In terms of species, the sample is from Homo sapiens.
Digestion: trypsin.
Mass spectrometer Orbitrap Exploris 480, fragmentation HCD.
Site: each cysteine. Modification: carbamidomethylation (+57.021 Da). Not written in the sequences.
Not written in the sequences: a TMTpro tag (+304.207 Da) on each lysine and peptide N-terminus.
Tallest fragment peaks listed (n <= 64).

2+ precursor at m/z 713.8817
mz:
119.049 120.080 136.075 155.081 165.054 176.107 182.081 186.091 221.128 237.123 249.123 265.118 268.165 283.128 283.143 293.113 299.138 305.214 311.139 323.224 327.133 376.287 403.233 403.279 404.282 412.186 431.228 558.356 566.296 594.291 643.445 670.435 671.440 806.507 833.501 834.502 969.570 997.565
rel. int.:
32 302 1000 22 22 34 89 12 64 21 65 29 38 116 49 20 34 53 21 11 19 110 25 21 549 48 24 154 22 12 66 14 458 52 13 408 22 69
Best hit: VPGLYYFTY
Probability correct: 0.98
Close rivals: -
Mods: only the fixed ones; Elemental formula: C66[13C]7H100N10[15N]2O17; Calculated mass: 1425.7505 Da; Error: -1.2 ppm; Matched intensity: 94%; Peptide ends: one end was not made by the enzyme; Order taken from the database: P2-G3
Peak labels:
imm. F 120.080
imm. Y 136.075
internal-PG 155.081
y1+ 182.081
internal-FT-CO 221.128
internal-FT 249.123
y2-H2O+ 265.118
internal-PGL 268.165
y2+ 283.128
internal-YF-CO 283.143
internal-YY-CO 299.138
cleaved tag 305.214
internal-YF 311.139
internal-YY 327.133
a1+ 376.287
b1+ 404.282
y3-H2O+ 412.186
internal-PGLY 431.228
b3+ 558.356
internal-PGLYY 594.291
a4+ 643.445
b4+ 671.440
a5+ 806.507
b5+ 834.502
a6+ 969.570
b6+ 997.565